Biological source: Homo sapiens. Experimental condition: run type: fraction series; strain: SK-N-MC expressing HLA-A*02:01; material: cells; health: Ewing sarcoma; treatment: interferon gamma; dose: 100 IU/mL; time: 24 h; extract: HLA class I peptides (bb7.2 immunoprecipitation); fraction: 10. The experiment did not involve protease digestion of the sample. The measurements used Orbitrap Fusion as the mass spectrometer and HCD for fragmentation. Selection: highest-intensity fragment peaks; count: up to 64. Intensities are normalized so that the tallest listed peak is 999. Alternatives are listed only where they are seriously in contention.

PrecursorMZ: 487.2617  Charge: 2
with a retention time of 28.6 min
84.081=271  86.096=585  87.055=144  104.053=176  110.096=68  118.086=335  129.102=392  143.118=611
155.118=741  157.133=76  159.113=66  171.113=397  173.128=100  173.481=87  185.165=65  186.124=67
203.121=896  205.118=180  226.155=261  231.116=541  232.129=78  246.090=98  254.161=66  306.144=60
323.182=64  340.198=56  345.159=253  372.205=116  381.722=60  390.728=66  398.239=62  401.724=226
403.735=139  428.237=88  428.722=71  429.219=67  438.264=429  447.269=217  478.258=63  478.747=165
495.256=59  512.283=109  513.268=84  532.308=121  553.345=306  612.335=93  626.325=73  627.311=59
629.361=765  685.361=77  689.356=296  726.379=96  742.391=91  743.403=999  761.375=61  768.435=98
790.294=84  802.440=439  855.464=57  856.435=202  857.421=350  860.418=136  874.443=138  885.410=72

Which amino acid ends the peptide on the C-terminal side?
Valine (V).

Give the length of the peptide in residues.
9 residues in total.

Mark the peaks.
118.09 is y1 | 232.13 is y2 | 532.31 is y5 | 629.36 is y6 | 743.40 is y7 | 372.21 is y7^2 | 874.44 is y8 | 231.12 is b2 | 345.16 is b3 | 742.39 is b7 | 856.44 is b8 | 428.72 is b8^2 | 612.34 is y6-17 | 726.38 is y7-17 | 857.42 is y8-17 | 203.12 is a2 | 478.26 is precursor-18^2 | 478.75 is precursor-17^2 | 226.16 is PK internal | 246.09 is MN internal | 340.20 is NPK internal | 398.24 is PKTA internal | 512.28 is PKTAN internal | 84.08 is immonium K-17 | 87.06 is immonium N | 104.05 is immonium M

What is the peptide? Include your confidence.
VMNPKTANV (0.99)

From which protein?
Transcriptional coactivator YAP1 (YAP1, P46937), residues 72 to 80.

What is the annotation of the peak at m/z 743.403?
mz=743.403; ion=y7; description=the last 7 residues (NPKTANV), charge 1+